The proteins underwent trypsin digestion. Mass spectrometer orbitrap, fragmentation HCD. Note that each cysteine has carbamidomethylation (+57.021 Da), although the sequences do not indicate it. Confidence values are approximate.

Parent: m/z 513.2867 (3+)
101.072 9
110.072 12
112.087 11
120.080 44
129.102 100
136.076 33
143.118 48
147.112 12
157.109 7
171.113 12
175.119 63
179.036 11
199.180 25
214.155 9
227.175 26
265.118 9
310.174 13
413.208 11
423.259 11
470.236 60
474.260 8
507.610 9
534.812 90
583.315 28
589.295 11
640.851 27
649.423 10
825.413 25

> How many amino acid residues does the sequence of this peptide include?
The peptide has 13 residues.

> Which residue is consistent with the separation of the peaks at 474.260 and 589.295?
Spacing 115.035 -> aspartate (D), residue mass 115.027.

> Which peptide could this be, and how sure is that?
RTPDLLPRDEVAR (0.99)

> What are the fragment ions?
Imm-R-17 at 112.087 | int(VA-28) at 143.118 | y1-18 at 157.109 | int(VA) at 171.113 | y1 at 175.119 | int(LL-28) at 199.180 | int(LL) at 227.175 | y7-17^2+ at 413.208 | b4 at 470.236 | y4 at 474.260 | p-17^3+ at 507.610 | y9^2+ at 534.812 | b5 at 583.315 | y5 at 589.295 | y11^2+ at 640.851 | y7-17 at 825.413

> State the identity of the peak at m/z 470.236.
The peak at m/z 470.236 is the ion b4, which here means the first 4 residues (RTPD), charge 1+.

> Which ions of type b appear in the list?
b4 and b5.